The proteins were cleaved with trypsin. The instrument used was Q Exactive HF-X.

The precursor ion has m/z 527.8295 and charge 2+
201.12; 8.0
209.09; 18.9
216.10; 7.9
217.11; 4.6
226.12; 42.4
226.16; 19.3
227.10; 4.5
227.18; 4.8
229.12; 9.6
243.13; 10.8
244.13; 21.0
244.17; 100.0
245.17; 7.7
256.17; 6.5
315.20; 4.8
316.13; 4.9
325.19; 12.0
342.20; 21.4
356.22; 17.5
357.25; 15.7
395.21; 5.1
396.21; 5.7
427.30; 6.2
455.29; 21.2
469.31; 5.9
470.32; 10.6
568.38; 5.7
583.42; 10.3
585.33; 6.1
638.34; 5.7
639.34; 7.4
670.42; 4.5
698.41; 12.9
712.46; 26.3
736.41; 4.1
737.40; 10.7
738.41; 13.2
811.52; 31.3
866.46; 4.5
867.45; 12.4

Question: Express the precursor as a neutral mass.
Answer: It is 1053.644 Da, since (m/z − 1.00728) × 2 gives that value.

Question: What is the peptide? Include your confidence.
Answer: DKVELLLPK (prob. 0.99)

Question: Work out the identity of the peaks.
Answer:
ion	m/z
b2-H2O	226.12
b2-NH3	227.10
internal-VE	229.12
b2	244.13
y2	244.17
a3	315.20
b3-H2O	325.19
internal-ELL	356.22
y3	357.25
internal-VELL	455.29
y8++	470.32
y5	583.42
b5	585.33
a6	670.42
b6	698.41
y6	712.46
y7	811.52

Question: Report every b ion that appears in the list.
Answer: b2, b5 and b6.

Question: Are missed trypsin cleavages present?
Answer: The chain stayed uncut after K2, which makes 1.

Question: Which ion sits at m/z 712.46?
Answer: The peak at m/z 712.46 belongs to y6, i.e. the last 6 residues (ELLLPK), charge 1+.